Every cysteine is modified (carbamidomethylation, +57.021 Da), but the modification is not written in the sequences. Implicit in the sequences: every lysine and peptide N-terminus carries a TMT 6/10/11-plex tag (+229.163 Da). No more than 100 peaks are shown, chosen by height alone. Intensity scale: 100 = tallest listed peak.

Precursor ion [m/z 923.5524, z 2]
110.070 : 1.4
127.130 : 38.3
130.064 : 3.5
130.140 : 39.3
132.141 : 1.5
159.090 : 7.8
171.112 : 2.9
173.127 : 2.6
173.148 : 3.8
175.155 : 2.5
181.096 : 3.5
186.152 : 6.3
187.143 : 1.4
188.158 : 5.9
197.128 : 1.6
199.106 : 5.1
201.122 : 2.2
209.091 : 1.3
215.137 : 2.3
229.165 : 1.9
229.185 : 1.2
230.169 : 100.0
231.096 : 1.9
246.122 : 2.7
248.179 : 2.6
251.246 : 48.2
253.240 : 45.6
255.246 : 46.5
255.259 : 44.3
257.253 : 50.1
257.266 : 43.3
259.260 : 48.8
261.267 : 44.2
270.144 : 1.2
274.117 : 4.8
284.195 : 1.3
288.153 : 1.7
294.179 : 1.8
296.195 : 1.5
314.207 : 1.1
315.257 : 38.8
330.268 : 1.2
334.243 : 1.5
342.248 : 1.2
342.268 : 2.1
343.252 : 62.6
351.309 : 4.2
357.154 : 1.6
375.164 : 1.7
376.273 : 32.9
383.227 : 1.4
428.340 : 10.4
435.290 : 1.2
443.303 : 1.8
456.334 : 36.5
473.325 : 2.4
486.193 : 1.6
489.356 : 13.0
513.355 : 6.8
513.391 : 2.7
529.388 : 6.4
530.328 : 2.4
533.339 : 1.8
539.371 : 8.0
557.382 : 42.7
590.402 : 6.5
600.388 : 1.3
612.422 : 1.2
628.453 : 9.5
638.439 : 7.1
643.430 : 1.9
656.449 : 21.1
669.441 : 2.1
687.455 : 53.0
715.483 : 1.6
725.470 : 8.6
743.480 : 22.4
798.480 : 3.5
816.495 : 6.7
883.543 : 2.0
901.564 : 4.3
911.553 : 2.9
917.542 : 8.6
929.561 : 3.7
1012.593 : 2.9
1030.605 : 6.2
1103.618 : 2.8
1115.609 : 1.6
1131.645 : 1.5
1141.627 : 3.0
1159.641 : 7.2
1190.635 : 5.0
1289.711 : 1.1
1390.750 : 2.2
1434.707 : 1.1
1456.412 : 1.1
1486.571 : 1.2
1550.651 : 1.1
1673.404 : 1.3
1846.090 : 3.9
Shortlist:
1) LITVSWTEPTIK	confident, 99%
Calculated mass: 1845.1017 Da
Error: -6.2 ppm
Backbone bonds with an ion: 11 of 11
Protein's organism: Mytilus galloprovincialis
Order taken from the database: none
Ions assigned: 127.13 reporter ion, 130.14 reporter ion, 159.09 imm(W), 171.11 int. PT-CO, 173.13 int. TV-CO, 181.10 int. PT-H2O, 187.14 int. IT-CO, 197.13 int. IT-H2O, 199.11 int. PT, 201.12 int. TV, 215.14 int. IT, 230.17 whole tag, 231.10 int. TE, 246.12 int. SW-CO, 270.14 int. TVS-H2O, 274.12 int. SW, 288.15 int. TVS, 296.20 int. ITV-H2O, 314.21 int. ITV, 315.26 a1, 343.25 b1, 357.15 int. SWT-H2O, 375.16 int. SWT, 376.27 y1, 428.34 a2, 456.33 b2, 489.36 y2, 529.39 a3, 539.37 b3-H2O, 557.38 b3, 590.40 y3, 628.45 a4, 638.44 b4-H2O, 656.45 b4, 669.44 y4-H2O, 687.46 y4, 715.48 a5, 725.47 b5-H2O, 743.48 b5, 798.48 y5-H2O, 816.50 y5, 901.56 a6, 911.55 b6-H2O, 917.54 y6, 929.56 b6, 1012.59 b7-H2O, 1030.61 b7, 1103.62 y7, 1131.65 a8, 1141.63 b8-H2O, 1159.64 b8, 1289.71 y9, 1846.09 parent

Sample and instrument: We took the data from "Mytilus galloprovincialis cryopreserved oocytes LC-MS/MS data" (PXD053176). The sample was sourced from Mytilus galloprovincialis. The sample: material: oocytes; multiplexed conditions: seawater control, DMSO 1.5 M, ethylene glycol 1.5 M, each cryoprotectant with flash freezing or monitored slow freezing; fraction: 7. The digest was prepared with trypsin. Instrument = LTQ Orbitrap Elite.